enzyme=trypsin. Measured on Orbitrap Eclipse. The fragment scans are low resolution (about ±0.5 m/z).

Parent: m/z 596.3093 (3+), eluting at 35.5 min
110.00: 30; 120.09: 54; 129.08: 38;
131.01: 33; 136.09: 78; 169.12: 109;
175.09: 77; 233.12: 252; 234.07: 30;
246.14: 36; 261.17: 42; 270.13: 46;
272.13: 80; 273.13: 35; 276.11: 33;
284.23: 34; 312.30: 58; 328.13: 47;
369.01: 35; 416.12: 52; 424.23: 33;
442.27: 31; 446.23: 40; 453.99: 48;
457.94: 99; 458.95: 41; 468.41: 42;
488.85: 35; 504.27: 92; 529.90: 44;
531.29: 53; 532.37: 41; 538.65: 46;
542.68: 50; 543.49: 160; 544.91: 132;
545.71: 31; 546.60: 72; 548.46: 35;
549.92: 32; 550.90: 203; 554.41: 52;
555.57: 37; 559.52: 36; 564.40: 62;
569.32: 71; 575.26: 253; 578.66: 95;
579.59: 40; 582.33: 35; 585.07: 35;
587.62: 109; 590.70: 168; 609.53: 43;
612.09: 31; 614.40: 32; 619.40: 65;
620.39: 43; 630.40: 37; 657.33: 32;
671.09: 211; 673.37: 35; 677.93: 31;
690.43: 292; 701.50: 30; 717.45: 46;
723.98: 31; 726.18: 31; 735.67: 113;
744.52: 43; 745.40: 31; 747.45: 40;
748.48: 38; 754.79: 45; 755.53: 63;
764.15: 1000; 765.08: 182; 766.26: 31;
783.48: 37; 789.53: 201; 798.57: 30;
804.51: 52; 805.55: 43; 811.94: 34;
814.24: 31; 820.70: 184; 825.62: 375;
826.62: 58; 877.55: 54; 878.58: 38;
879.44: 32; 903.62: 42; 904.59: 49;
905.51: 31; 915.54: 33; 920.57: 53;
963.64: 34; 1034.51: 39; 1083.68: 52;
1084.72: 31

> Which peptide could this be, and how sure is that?
M[Oxidation]LGETRPLESNPGTLR
Estimated confidence: 0.99

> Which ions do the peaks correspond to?
mz,ion
175.09,y1
446.23,y4
543.49,y5
272.13,y5++
657.33,y6
744.52,y7
1083.68,y10
671.09,y12++
735.67,y13++
764.15,y14++
820.70,y15++
261.17,b2
457.94,b8++
120.09,a1
233.12,a2
590.70,parent-H2O+++
1084.72,y10 13C

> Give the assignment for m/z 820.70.
The ion y15++ gives the peak at m/z 820.70; it corresponds to the last 15 residues (LGETRPLESNPGTLR), charge 2+.

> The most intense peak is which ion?
The peak at m/z 764.15 belongs to y14++, i.e. the last 14 residues (GETRPLESNPGTLR), charge 2+.